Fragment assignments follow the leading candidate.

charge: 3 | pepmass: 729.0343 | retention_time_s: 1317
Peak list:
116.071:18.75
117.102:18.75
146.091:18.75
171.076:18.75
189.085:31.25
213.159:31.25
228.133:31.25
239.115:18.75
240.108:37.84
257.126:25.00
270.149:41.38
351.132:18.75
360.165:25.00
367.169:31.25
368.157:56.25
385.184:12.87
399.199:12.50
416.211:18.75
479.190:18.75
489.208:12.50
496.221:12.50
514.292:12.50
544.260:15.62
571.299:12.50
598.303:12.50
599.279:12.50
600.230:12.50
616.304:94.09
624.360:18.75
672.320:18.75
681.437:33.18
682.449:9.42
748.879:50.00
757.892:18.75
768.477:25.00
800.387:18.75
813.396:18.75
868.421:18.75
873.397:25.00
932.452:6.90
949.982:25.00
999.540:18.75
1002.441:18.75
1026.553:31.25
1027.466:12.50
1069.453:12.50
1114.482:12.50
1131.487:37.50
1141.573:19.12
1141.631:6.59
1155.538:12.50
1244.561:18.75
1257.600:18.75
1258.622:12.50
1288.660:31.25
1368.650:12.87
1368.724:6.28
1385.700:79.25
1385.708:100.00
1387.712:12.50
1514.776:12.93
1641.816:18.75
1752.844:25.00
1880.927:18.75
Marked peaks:
m/z 681.437: y6
m/z 768.477: y7
m/z 1026.553: y9
m/z 1141.573: y10
m/z 571.299: y10++
m/z 1288.660: y11
m/z 1385.708: y12
m/z 1641.816: y14
m/z 189.085: b2
m/z 416.211: b4
m/z 672.320: b6
m/z 800.387: b7
m/z 748.879: y13-NH3++
m/z 1752.844: y15-NH3
m/z 1880.927: y16-NH3
m/z 171.076: b2-H2O
m/z 270.149: b3-H2O
m/z 1027.466: b9-NH3
m/z 385.184: internal QQQ
Best candidate: STVQQQQPFDEESPRPIAK
ID confidence: very strong
Modified residues: none | Chemical formula: C94H149N27O33 | Monoisotopic mass: 2184.0811 Da | Precursor mass error: -0.0 ppm | Share of listed intensity explained: 35% | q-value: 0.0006 | From protein: Translocase of chloroplast 159, chloroplastic-like (LOC101501712, A0A1S2YFW9) | Residues the ladder does not order: S1-T2, V3-Q4, P14-K19

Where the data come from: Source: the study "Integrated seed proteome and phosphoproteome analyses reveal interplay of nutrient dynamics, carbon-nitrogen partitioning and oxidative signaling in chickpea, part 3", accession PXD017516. Source species: Cicer arietinum. Cleavage enzyme: trypsin. The peptides were measured on TripleTOF 6600.